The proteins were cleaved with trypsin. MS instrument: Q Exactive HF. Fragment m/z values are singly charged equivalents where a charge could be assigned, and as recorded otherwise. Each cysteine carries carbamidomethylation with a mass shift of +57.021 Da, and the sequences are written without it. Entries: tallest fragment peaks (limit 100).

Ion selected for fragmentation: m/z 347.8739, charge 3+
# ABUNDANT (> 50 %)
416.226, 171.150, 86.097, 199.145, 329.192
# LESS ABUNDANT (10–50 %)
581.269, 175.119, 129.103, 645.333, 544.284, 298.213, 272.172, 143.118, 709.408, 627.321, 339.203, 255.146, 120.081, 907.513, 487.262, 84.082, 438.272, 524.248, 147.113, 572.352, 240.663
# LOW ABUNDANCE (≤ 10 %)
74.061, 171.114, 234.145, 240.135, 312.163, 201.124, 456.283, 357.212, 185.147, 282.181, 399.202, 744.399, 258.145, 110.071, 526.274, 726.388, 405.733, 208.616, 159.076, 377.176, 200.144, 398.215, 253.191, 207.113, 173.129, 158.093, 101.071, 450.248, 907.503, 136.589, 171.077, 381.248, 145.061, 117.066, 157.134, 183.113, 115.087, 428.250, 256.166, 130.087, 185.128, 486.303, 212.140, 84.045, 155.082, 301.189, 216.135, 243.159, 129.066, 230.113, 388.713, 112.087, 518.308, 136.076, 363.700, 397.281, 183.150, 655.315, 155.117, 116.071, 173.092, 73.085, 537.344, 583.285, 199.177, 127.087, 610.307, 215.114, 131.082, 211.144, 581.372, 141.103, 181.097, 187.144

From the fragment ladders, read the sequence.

The precursor appears at m/z 347.8739 with charge 3+; its neutral mass is 1040.600 Da.

y ions: C-terminus first, starting mass water plus a proton (19.018):
y1 175.119: +156.101 = R
y2 272.172: +97.053 = P
y3 329.192: +57.020 = G
y4 416.226: +87.034 = S
y5 487.262: +71.036 = A
y6 544.284: +57.022 = G
y7 645.333: +101.049 = T
y8 744.399: +99.066 = V
Gap between the last y ion and the whole peptide (MH+): 297.21 = an unresolved gap

b series, read from the N-terminus, beginning at a proton (1.007):
b2 199.145: +198.138 = maybe V + V
b3 298.213: +99.068 = V
b4 397.281: +99.068 = V

Combined: <gap 198.138>VVTGASGPR. These steps give only the mass of each gap.

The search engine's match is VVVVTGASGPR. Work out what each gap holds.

VV accounts for the 198.138 gap (calc. 198.137).
Total: 1040.598 Da calculated, 1040.600 Da from the precursor.

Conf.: 0.99
Ions assigned: 74.061 imm. T; 101.071 internal GA-CO; 112.087 imm. R-NH3; 117.066 internal SG-CO; 127.087 internal GP-CO; 129.066 internal GA; 131.082 internal TG-CO; 136.589 y2 2+; 145.061 internal SG; 155.082 internal GP; 158.093 y1-NH3; 159.076 internal TG; 171.150 a2; 173.129 internal VT-CO; 175.119 y1; 183.113 internal VT-H2O; 199.145 b2; 201.124 internal VT; 208.616 y4 2+; 230.113 internal TGA; 240.135 internal VTG-H2O; 255.146 y2-NH3; 258.145 internal VTG; 272.172 y2; 298.213 b3; 312.163 y3-NH3; 329.192 y3; 357.212 internal VVTG; 363.700 y8-H2O 2+; 397.281 b4; 398.215 y4-H2O; 399.202 y4-NH3; 416.226 y4; 487.262 y5; 526.274 y6-H2O; 537.344 b6-H2O; 544.284 y6; 627.321 y7-H2O; 645.333 y7; 726.388 y8-H2O; 744.399 y8